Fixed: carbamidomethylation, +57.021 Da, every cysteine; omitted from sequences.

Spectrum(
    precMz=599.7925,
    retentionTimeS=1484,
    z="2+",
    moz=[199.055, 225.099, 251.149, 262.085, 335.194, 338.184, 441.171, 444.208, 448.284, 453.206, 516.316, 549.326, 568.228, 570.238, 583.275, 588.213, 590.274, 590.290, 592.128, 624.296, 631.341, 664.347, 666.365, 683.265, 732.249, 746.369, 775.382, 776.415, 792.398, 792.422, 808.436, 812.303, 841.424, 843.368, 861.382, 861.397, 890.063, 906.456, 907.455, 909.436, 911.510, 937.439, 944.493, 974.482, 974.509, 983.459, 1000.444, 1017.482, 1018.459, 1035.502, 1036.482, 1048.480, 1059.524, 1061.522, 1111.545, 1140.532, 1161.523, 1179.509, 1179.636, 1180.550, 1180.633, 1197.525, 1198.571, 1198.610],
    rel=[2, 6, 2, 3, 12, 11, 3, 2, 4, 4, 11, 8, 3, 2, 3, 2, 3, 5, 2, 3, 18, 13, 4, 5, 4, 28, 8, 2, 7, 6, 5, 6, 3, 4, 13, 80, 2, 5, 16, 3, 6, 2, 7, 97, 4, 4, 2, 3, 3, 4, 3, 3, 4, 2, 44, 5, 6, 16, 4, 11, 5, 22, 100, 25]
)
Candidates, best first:
- SHIDDDEVLR - 99%
Calculated mass: 1197.5626 Da | Share of listed intensity explained: 58% | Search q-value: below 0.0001 | Observed mass: 1197.570 Da | Residues the ladder does not order: V8-R10
Peaks accounted for: 225.099 b2, 251.149 internal-HI, 338.184 b3, 453.206 b4, 516.316 y4, 631.341 y5, 683.265 b6, 746.369 y6, 812.303 b7, 861.397 y7, 974.482 y8, 1111.545 y9, 1198.571 parent

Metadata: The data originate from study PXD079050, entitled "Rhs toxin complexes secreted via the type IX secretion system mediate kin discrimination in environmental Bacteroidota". The origin of the sample is Chryseobacterium nematophagum. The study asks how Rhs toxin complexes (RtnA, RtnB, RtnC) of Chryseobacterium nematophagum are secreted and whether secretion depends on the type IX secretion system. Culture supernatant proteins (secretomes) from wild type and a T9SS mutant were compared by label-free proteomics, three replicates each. Recorded for this sample: material: culture supernatant (secreted proteins); time: overnight culture; extract: TCA precipitation. Peptides were produced with trypsin as the protease. Tandem mass spectra were obtained on timsTOF HT.